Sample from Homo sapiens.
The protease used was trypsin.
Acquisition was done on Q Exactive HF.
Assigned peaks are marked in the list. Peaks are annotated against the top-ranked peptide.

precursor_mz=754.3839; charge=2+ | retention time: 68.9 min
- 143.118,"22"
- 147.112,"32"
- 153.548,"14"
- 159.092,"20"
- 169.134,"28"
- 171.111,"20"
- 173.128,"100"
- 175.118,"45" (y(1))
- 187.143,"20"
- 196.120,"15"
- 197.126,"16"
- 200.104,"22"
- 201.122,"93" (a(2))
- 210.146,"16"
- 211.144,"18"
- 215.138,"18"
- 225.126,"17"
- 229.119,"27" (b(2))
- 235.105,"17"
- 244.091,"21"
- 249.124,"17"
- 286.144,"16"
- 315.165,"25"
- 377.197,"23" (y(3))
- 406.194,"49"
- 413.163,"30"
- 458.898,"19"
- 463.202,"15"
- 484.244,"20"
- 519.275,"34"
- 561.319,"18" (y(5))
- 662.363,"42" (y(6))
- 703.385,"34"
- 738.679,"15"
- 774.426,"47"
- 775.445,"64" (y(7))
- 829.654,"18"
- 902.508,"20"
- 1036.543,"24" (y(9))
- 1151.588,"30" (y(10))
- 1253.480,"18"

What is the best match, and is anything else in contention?
* DLQDNFLTALAMR [confident]